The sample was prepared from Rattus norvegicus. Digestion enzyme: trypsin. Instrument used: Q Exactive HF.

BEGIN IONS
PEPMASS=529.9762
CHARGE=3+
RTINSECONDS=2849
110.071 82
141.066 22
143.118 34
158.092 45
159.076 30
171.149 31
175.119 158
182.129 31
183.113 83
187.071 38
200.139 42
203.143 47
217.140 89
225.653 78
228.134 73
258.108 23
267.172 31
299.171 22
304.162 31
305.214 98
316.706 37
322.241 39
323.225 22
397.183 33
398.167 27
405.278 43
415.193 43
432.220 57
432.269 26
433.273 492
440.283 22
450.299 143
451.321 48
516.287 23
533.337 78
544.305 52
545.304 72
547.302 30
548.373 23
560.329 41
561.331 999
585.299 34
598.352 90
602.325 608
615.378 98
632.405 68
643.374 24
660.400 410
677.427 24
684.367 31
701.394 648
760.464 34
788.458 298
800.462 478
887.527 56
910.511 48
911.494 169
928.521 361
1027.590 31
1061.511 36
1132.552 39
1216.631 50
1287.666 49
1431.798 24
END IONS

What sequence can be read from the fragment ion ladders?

The neutral mass calculated from the precursor m/z 529.9762 and charge 3+ is 1586.907 Da.

Take water plus a proton (19.018) as the start and read the y series from the C-terminus:
y1 175.119: +156.101 = R
y2 304.162: +129.043 = E
y3 432.220: +128.058 = Q
y4 545.304: +113.084 = L/I
y5 602.325: +57.021 = G
y6 701.394: +99.069 = V
y7 800.462: +99.068 = V
y8 928.521: +128.059 = Q
y9 1027.590: +99.069 = V
From the final y ion to the full peptide (MH+): 560.32 = perhaps Q + Q, after taking off the terminal +304.21

b series, N-terminal end first, starting from the mass of a proton (1.007):
b1 433.273: +432.266 = Q with the terminal +304.21
b2 561.331: +128.058 = Q
b3 660.400: +99.069 = V
b4 788.458: +128.058 = Q
b5 887.527: +99.069 = V

Assigned peptide [TMTpro]-QQVQVVGLQER, theoretical mass 1586.906 Da. The steps do not tell L from I, so the letters chosen there are not shown by the ladders.

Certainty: very strong
Peak assignments: 158.092 [y1-NH3], 175.119 [y1], 200.139 [internal QV-CO], 228.134 [internal QV], 258.108 [internal QE], 299.171 [internal GLQ], 304.162 [y2], 305.214 [whole tag], 405.278 [a1], 415.193 [y3-NH3], 432.220 [y3], 433.273 [b1], 533.337 [a2], 544.305 [b2-NH3], 545.304 [y4], 561.331 [b2], 585.299 [y5-NH3], 602.325 [y5], 632.405 [a3], 643.374 [b3-NH3], 660.400 [b3], 684.367 [y6-NH3], 701.394 [y6], 760.464 [a4], 788.458 [b4], 800.462 [y7], 887.527 [b5], 910.511 [y8-H2O], 911.494 [y8-NH3], 928.521 [y8], 1027.590 [y9]